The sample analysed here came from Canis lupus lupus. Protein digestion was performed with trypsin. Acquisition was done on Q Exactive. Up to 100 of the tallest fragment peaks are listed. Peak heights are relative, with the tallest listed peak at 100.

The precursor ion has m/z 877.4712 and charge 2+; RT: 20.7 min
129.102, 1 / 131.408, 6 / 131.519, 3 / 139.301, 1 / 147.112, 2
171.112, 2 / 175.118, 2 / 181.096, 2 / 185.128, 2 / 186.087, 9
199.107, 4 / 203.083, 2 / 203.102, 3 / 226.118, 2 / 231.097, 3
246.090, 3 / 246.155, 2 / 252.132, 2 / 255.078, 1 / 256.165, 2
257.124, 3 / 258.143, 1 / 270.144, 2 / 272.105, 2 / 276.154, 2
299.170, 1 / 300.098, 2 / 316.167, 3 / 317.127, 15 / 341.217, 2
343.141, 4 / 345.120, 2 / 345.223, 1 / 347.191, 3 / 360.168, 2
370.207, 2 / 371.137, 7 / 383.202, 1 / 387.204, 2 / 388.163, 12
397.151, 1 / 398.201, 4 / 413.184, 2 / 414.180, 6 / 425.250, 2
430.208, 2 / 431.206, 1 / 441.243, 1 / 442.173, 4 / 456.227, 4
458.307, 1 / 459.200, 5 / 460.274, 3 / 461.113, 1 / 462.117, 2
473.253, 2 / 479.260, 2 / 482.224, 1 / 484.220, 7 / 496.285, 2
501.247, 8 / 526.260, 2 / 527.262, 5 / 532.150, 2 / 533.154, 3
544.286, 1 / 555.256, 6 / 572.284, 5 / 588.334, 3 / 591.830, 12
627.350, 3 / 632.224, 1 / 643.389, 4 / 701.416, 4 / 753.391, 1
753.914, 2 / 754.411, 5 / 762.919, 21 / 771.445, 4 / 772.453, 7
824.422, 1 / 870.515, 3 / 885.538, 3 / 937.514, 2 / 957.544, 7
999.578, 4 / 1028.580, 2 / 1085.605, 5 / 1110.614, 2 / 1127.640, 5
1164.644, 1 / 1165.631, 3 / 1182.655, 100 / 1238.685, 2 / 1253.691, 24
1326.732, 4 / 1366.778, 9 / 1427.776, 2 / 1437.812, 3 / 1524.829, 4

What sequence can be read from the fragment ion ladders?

A neutral mass of 1752.928 Da follows from the precursor at m/z 877.4712 with charge 2+.

Reading from the C-terminal end, the y series starts at water plus a proton (19.018):
y1 175.118: +156.100 = R
y2 246.155: +71.037 = A
y3 345.223: +99.068 = V
y4 458.307: +113.084 = L/I
y6 643.389: +185.082 = a mass that would fit A + N, or G + Q
y7 771.445: +128.056 = Q
y8 870.515: +99.070 = V
y9 957.544: +87.029 = S
y10 1028.580: +71.036 = A
y11 1085.605: +57.025 = G
y12 1182.655: +97.050 = P
y13 1253.691: +71.036 = A
y14 1366.778: +113.087 = L/I
y15 1437.812: +71.034 = A
End of the y ladder to MH+: 316.12 = a mass that would fit C(+57.02) + R

b series read N-terminus first; origin at a proton (1.007):
b2 186.087: +185.080 = a mass that would fit A + N, or G + Q
b3 317.127: +131.040 = M
b4 388.163: +71.036 = A
b5 501.247: +113.084 = L/I
b6 572.284: +71.037 = A

Combined: (185.080 Da)MALAPGASVQ(185.082 Da)LVAR. These steps give only the mass of each gap. Any L could be I.

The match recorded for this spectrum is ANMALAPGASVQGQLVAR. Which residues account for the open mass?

185.080 = AN (calculated 185.080)
185.082 = GQ (calculated 185.080)
Whole peptide: calculated 1752.930 Da, measured 1752.928.

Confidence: 99%
Peak labels:
- 171.112: int. VA
- 175.118: y1
- 185.128: int. AL
- 186.087: b2
- 203.083: int. MA
- 226.118: int. APG
- 246.090: int. NM
- 246.155: y2
- 256.165: int. ALA
- 258.143: int. ASV
- 299.170: int. GQL
- 300.098: b3-NH3
- 316.167: int. MAL
- 317.127: b3
- 341.217: int. QLV
- 345.223: y3
- 360.168: a4
- 371.137: b4-NH3
- 387.204: int. MALA
- 388.163: b4
- 430.208: int. NMAL
- 458.307: y4
- 473.253: a5
- 484.220: b5-NH3
- 501.247: b5
- 544.286: a6
- 555.256: b6-NH3
- 572.284: b6
- 591.830: y12^2+
- 627.350: y13^2+
- 643.389: y6
- 754.411: y7-NH3
- 771.445: y7
- 870.515: y8
- 957.544: y9
- 1028.580: y10
- 1085.605: y11
- 1164.644: y12-H2O
- 1165.631: y12-NH3
- 1182.655: y12
- 1253.691: y13
- 1366.778: y14
- 1437.812: y15